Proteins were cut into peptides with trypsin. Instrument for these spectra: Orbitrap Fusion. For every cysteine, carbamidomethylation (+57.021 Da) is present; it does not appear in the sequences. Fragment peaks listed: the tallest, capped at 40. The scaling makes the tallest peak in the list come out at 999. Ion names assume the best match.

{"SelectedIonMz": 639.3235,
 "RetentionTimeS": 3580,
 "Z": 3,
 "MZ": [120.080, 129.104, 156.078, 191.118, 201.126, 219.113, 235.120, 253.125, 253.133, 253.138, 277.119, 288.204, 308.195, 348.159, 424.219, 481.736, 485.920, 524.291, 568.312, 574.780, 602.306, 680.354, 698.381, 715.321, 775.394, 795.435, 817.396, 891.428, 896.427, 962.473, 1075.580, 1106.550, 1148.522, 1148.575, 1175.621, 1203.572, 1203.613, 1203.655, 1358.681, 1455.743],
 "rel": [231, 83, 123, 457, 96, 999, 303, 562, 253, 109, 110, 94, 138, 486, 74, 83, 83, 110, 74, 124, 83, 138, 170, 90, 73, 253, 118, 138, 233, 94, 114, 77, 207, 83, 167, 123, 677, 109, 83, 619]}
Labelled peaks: 156.078 -> y1 +H | 253.133 -> y2 +P | 817.396 -> y7 | 574.780 -> y10^2 +PYA | 1358.681 -> y12 +PL | 1455.743 -> y13 +P | 219.113 -> b2 +AF | 348.159 -> b3 +E | 235.120 -> y2-H2O | 191.118 -> a2 | 277.119 -> internal-FE | 568.312 -> internal-PPLPY | 120.080 -> Imm-F
Sequences that fit:
- AFELPPLPYAHDALQPH (prob. 0.99)
Modifications: none
Chemical formula: C91H130N22O24
Monoisotopic mass: 1914.9628 Da
Backbone bonds with an ion: 8 of 16
Precursor neutral mass: 1914.949 Da
Cleavage: one end was not made by the enzyme
Order taken from the database: A1-F2, P6-L7, P8-A10, H11-Q15